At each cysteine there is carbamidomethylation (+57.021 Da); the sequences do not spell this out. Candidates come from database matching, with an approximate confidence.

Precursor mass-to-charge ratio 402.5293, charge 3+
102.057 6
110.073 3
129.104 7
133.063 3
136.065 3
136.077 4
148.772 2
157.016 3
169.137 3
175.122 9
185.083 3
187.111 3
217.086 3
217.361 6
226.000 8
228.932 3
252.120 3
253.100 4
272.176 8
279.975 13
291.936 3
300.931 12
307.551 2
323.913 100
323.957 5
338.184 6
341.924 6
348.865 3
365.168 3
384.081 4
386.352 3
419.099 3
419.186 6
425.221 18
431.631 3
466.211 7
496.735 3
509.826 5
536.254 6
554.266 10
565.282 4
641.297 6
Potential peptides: {"NVHDVSESYR": "secure"}
Mass error: +15.6 ppm
Explained intensity: 26%
Backbone bonds with an ion: 7 of 9
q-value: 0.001
Residues the ladder does not order: N1-V2, H3-D4
Interpreted peaks:
175.122 y1
338.184 y2
425.221 y3
554.266 y4
641.297 y5
496.735 y8++
466.211 b4
565.282 b5
536.254 y4-H2O
102.057 Imm-E
110.073 Imm-H
136.077 Imm-Y

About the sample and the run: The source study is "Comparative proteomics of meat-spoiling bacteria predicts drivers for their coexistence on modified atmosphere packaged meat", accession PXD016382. Recorded for this sample: material: bacterial cells; medium: meat simulation medium; time: exponential growth phase. Proteins were subjected to digestion with trypsin. Measured on Q Exactive HF-X (HCD).